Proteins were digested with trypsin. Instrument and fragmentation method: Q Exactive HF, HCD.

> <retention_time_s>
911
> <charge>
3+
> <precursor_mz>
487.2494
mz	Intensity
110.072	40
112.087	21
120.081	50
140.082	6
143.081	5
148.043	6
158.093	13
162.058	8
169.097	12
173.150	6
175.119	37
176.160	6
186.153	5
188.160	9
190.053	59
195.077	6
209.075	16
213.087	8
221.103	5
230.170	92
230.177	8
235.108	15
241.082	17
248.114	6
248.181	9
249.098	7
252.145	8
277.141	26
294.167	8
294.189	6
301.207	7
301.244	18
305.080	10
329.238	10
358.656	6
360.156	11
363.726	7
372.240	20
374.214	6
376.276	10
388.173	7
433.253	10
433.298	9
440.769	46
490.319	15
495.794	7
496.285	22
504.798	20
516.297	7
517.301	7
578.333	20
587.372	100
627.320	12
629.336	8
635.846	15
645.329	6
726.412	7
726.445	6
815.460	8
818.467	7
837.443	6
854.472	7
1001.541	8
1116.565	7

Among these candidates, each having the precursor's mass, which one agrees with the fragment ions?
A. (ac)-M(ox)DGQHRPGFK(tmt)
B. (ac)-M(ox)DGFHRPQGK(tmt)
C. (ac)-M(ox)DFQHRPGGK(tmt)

C, namely (ac)-M(ox)DFQHRPGGK(tmt). Count of matched b and y ions: 5 for A, 6 for B and 12 for C.

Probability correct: 0.99
Ions assigned: H immonium 110.072; R-NH3 immonium 112.087; F immonium 120.081; a1+ 162.058; b1+ 190.053; whole tag 230.170; b2-CH4SO+ 241.082; internal HR 294.167; y4++ 294.189; b2+ 305.080; y5-NH3++ 363.726; y5++ 372.240; y1+ 376.276; y2+ 433.298; y6++ 440.769; y3+ 490.319; y7-NH3++ 496.285; y7++ 504.798; y8++ 578.333; y4+ 587.372; y9++ 635.846; y5-NH3+ 726.445